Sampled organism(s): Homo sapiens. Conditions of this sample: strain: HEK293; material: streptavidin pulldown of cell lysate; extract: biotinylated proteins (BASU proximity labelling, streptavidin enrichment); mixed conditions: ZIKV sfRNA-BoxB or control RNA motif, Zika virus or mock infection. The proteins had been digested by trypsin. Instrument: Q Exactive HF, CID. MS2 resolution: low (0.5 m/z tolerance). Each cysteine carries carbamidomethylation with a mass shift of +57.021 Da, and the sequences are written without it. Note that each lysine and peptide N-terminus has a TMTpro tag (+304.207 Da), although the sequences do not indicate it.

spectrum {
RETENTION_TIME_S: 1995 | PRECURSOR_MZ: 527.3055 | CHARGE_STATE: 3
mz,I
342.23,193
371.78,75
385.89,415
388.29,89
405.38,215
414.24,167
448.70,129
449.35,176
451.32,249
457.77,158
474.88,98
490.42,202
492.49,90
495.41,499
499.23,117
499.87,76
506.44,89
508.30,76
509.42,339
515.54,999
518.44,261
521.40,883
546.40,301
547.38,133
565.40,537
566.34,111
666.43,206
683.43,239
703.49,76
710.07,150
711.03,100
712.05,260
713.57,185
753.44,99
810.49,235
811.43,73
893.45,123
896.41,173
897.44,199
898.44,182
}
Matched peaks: 342.23 = b3++ | 385.89 = b4++ | 405.38 = b5-H2O++ | 414.24 = b5++ | 451.32 = y1 | 457.77 = b6++ | 508.30 = b7++ | 521.40 = p-H2O+++ | 546.40 = b2 | 565.40 = y2 | 566.34 = y2 M+1 | 666.43 = y3 | 683.43 = b3 | 753.44 = y4 | 810.49 = y5 | 811.43 = y5 M+1 | 897.44 = y6
Rank 1: LQHSGSTNK
Confidence in the match: near certain
Modified residues: only the fixed ones
Calculated monoisotopic mass: 1578.8975 Da
Precursor mass error: -1.8 ppm
Explained intensity: 49%
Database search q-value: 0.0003
Protein match: Probable helicase with zinc finger domain (HELZ, P42694)
Location: 1114-1122
Order not shown by the fragments: L1-Q2